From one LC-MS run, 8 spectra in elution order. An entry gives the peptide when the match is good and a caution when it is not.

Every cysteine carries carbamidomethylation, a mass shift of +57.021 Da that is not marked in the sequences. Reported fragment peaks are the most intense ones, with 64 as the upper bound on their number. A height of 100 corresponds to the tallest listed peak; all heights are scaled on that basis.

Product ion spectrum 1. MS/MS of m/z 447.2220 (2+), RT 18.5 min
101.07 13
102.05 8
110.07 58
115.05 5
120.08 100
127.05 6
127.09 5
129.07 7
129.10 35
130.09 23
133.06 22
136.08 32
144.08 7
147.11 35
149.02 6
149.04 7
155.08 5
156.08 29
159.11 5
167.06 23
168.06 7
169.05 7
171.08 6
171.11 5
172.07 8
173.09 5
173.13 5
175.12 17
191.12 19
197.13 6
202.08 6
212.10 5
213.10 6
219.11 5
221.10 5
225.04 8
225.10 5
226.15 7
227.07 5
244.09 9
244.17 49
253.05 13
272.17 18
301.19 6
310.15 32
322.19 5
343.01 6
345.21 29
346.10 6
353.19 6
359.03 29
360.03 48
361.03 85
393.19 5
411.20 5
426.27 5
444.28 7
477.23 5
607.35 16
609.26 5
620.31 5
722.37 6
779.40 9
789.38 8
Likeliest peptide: NGDYVTPK 0.99
Peaks accounted for: 129.10 [y1-H2O]; 130.09 [y1-NH3]; 136.08 [Imm-Y]; 144.08 [a2]; 147.11 [y1]; 172.07 [b2]; 226.15 [y2-H2O]; 244.17 [y2]; 345.21 [y3]; 426.27 [y4-H2O]; 444.28 [y4]; 607.35 [y5]; 722.37 [y6]

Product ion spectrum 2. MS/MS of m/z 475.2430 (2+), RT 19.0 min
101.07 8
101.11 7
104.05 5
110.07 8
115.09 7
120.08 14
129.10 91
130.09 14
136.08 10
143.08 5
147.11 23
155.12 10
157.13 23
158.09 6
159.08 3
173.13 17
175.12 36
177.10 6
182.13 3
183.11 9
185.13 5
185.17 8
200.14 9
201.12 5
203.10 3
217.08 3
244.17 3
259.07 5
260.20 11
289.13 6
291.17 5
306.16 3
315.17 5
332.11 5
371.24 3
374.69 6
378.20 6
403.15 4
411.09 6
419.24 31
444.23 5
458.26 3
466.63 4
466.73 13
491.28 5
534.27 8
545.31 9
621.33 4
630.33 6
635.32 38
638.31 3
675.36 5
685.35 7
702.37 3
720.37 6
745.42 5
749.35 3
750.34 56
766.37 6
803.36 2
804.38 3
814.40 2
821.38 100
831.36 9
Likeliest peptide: KADTDLMR 0.99
Peaks accounted for: 101.11 [a1]; 104.05 [Imm-M]; 158.09 [y1-NH3]; 175.12 [y1]; 182.13 [b2-H2O]; 183.11 [b2-NH3]; 200.14 [b2]; 217.08 [int DT]; 289.13 [y2-NH3]; 306.16 [y2]; 315.17 [b3]; 332.11 [int DTD]; 403.15 [int ADTD]; 419.24 [y3]; 466.73 [prec-NH3++]; 534.27 [y4]; 635.32 [y5]; 750.34 [y6]; 803.36 [y7-H2O]; 821.38 [y7]

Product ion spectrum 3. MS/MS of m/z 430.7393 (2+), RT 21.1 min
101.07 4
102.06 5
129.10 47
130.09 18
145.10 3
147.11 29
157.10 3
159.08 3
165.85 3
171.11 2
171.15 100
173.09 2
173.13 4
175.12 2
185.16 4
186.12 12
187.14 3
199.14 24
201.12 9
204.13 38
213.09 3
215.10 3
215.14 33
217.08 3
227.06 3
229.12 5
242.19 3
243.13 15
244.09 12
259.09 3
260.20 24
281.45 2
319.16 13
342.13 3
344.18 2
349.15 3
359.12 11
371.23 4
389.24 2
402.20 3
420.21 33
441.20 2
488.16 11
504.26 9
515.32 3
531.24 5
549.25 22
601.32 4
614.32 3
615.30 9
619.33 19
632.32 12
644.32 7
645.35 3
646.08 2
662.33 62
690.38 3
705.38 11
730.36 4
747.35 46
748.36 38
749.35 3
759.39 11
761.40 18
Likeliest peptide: VVLETDGK 0.99
Peaks accounted for: 102.06 [Imm-E]; 129.10 [y1-H2O]; 130.09 [y1-NH3]; 147.11 [y1]; 171.15 [a2]; 186.12 [y2-H2O]; 199.14 [b2]; 204.13 [y2]; 215.14 [int LE-CO]; 217.08 [int TD]; 243.13 [int LE]; 319.16 [y3]; 344.18 [int LET]; 402.20 [y4-H2O]; 420.21 [y4]; 531.24 [y5-H2O]; 549.25 [y5]; 644.32 [y6-H2O]; 662.33 [y6]; 761.40 [y7]

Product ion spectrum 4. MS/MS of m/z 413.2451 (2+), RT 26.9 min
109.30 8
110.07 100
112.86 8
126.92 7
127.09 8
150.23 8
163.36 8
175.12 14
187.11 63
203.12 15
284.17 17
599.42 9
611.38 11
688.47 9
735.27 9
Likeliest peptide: DVLTIHK 0.80
Peaks accounted for: 110.07 [Imm-H]; 187.11 [a2]; 284.17 [y2]; 611.38 [y5]

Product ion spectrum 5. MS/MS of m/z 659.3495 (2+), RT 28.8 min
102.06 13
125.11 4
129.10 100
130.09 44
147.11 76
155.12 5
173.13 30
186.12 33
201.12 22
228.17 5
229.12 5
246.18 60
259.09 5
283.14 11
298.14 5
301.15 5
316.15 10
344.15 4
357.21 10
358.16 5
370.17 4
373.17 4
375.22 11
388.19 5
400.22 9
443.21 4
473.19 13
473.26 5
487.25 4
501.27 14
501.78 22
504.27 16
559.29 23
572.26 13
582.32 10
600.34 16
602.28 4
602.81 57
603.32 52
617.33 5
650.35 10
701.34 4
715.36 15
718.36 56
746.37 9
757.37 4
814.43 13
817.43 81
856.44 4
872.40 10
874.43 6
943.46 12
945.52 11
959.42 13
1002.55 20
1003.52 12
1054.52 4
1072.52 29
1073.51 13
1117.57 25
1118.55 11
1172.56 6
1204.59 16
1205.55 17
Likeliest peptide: LSDGKVDVEEVK 0.99
Peaks accounted for: 102.06 [Imm-E]; 129.10 [y1-H2O]; 130.09 [y1-NH3]; 147.11 [y1]; 173.13 [a2]; 186.12 [int GK]; 201.12 [b2]; 228.17 [y2-H2O]; 229.12 [int VE]; 246.18 [y2]; 259.09 [int EE]; 298.14 [b3-H2O]; 301.15 [int DGK]; 316.15 [b3]; 344.15 [int DVE]; 357.21 [y3-H2O]; 358.16 [int VEE]; 373.17 [b4]; 375.22 [y3]; 388.19 [int SDGK]; 400.22 [y7-H2O++]; 443.21 [int VDVE]; 473.19 [int DVEE]; 473.26 [y8++]; 501.27 [b5]; 501.78 [y9++]; 504.27 [y4]; 559.29 [y10++]; 582.32 [b6-H2O]; 600.34 [b6]; 602.81 [y11++]; 650.35 [prec-H2O++]; 701.34 [y6-NH3]; 715.36 [b7]; 718.36 [y6]; 814.43 [b8]; 817.43 [y7]; 943.46 [b9]; 945.52 [y8]; 1002.55 [y9]; 1072.52 [b10]; 1117.57 [y10]; 1204.59 [y11]

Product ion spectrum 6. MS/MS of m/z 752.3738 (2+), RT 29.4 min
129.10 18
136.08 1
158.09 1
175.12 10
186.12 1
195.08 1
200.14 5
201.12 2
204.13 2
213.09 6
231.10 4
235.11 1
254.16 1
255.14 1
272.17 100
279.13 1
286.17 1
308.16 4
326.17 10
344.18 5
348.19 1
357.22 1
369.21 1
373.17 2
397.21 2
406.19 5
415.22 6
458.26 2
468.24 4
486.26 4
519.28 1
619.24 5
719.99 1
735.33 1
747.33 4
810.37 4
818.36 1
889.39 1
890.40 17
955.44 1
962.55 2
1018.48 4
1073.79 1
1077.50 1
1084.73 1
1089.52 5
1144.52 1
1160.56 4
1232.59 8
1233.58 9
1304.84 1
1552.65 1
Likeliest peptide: ETLAAKPNEYDPR 0.99
Peaks accounted for: 136.08 [Imm-Y]; 158.09 [y1-NH3]; 175.12 [y1]; 200.14 [int AK]; 213.09 [b2-H2O]; 231.10 [b2]; 254.16 [y2-H2O]; 255.14 [y2-NH3]; 272.17 [y2]; 286.17 [int TLA]; 326.17 [b3-H2O]; 344.18 [b3]; 397.21 [b4-H2O]; 415.22 [b4]; 458.26 [a5]; 468.24 [b5-H2O]; 486.26 [b5]; 619.24 [int PNEYD]; 890.40 [y7]; 1018.48 [y8]; 1089.52 [y9]; 1160.56 [y10]; 1232.59 [b11]

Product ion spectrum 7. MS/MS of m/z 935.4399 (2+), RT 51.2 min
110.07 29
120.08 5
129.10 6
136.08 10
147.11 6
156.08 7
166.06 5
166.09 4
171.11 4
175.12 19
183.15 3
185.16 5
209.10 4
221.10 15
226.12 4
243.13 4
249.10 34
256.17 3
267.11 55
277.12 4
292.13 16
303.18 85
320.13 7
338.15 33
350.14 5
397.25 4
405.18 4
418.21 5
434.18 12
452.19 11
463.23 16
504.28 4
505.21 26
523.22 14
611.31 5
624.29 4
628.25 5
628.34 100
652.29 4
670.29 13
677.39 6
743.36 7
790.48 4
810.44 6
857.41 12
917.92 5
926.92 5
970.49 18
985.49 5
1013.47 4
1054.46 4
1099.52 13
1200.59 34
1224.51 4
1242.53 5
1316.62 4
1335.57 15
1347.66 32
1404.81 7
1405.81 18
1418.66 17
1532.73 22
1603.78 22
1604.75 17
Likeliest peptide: EHANAFTELNDPIDQR 0.99
Peaks accounted for: 110.07 [Imm-H]; 120.08 [Imm-F]; 175.12 [y1]; 209.10 [int HA]; 243.13 [int EL]; 249.10 [b2-H2O]; 267.11 [b2]; 303.18 [y2]; 320.13 [b3-H2O]; 338.15 [b3]; 418.21 [y3]; 434.18 [b4-H2O]; 452.19 [b4]; 505.21 [b5-H2O]; 523.22 [b5]; 611.31 [y5-NH3]; 628.34 [y5]; 652.29 [b6-H2O]; 670.29 [b6]; 743.36 [y6]; 857.41 [y7]; 926.92 [prec-NH3++]; 970.49 [y8]; 1013.47 [b9]; 1099.52 [y9]; 1200.59 [y10]; 1224.51 [b11-H2O]; 1242.53 [b11]; 1347.66 [y11]; 1418.66 [y12]; 1532.73 [y13]; 1603.78 [y14]

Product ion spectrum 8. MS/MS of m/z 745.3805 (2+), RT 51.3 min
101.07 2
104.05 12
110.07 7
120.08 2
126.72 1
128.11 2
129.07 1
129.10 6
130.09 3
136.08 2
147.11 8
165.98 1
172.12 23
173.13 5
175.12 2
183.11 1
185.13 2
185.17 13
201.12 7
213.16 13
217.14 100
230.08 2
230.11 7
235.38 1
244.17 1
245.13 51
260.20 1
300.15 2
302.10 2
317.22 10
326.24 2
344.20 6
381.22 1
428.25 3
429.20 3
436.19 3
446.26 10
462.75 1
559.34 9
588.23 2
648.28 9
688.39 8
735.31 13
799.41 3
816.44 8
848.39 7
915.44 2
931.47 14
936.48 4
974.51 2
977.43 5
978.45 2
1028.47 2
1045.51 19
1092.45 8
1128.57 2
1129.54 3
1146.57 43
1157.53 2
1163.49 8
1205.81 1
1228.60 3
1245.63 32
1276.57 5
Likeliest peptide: MIVTNDQELEGLK 0.99
Peaks accounted for: 101.07 [Imm-Q]; 104.05 [Imm-M]; 129.10 [y1-H2O]; 130.09 [y1-NH3]; 147.11 [y1]; 173.13 [int VT-CO]; 183.11 [int VT-H2O]; 185.17 [int IV-CO]; 201.12 [int VT]; 213.16 [int IV]; 217.14 [a2]; 245.13 [b2]; 260.20 [y2]; 300.15 [int LEG]; 317.22 [y3]; 344.20 [b3]; 428.25 [y4-H2O]; 429.20 [int ELEG]; 446.26 [y4]; 559.34 [y5]; 688.39 [y6]; 799.41 [y7-NH3]; 816.44 [y7]; 931.47 [y8]; 1045.51 [y9]; 1129.54 [y10-NH3]; 1146.57 [y10]; 1228.60 [y11-NH3]; 1245.63 [y11]

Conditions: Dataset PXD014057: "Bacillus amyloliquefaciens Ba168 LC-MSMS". Taxonomy: Bacillus amyloliquefaciens. Shotgun proteomic profiling of the secreted proteins of the biocontrol strain Bacillus amyloliquefaciens Ba168 to identify antimicrobial proteins active against apple blue mold (Penicillium expansum). A single culture supernatant protein sample was analysed; no comparative groups. The sample: strain: Ba168 (CGMCC 6462); material: culture supernatant proteins; medium: inorganic nitrogen medium (glucose, ammonium sulfate); time: 72 h; extract: ammonium sulfate precipitate, tryptic digest. Proteins were cut into peptides with trypsin. Instrument | Q Exactive.